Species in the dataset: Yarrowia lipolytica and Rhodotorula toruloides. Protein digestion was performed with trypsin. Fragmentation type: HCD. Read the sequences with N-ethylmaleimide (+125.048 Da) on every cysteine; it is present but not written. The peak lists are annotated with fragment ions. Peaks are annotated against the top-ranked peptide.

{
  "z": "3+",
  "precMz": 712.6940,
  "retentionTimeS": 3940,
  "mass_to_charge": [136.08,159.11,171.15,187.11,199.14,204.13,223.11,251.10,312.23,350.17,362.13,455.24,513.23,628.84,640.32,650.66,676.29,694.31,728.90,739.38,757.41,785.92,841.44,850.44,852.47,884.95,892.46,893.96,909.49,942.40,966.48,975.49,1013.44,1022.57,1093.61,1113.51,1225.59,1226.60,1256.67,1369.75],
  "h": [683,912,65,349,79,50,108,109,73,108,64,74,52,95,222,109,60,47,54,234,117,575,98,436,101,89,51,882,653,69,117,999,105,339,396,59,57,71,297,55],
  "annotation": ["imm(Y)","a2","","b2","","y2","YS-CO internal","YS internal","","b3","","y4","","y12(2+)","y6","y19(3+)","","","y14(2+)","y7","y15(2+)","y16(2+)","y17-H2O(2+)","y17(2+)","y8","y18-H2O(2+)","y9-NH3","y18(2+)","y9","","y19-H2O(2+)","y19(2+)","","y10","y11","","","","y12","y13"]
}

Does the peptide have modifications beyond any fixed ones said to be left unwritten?
Negative.

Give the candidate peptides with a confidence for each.
1) SVYSEGGSLYALGLVNANHGK (0.99)
Likely also present: VVLVAYVDESDSK [z=2] - 199.14 is b2, 312.23 is b3, 942.40 is y8, 1013.44 is y9, 1225.59 is y11